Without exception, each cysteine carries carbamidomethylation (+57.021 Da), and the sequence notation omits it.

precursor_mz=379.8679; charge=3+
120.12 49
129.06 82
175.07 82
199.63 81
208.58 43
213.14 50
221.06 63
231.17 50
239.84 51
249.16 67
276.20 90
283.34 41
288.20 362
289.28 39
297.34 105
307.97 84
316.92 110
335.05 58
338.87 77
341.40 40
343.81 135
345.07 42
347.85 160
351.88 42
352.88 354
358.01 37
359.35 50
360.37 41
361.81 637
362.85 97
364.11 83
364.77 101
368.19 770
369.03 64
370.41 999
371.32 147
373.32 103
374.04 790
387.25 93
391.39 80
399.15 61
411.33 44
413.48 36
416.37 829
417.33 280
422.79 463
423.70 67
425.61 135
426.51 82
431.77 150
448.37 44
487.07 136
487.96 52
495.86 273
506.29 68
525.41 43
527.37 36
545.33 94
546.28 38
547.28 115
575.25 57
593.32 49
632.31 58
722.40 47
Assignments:
y1: 175.07
y2: 288.20
y3: 416.37
y4: 545.33
y5: 632.31
y5^2: 316.92
y7^2: 431.77
y8^2: 495.86
b2: 276.20
b4: 506.29
b5: 593.32
b5^2: 297.34
b6: 722.40
b6^2: 361.81
b7^2: 425.61
b6-H2O^2: 352.88
parent-H2O^3: 374.04
y3 M+1: 417.33
y4 M+1: 546.28
Best match: FKTESEQLR - 99%
PTMs: none | Chemical formula: C49H80N14O17 | Error: -0.6 ppm | Explained intensity: 47% | Bonds covered: 7 of 8 | Neutral mass: 1136.582 Da

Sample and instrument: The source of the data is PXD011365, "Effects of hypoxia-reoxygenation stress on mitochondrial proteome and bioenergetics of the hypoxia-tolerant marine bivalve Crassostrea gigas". Species: Magallana gigas. Sample conditions: material: gill mitochondria; extract: phosphoprotein-enriched mitochondrial proteins. The protein sample was treated with trypsin for digestion. The fragment scans are low resolution (about ±0.5 m/z).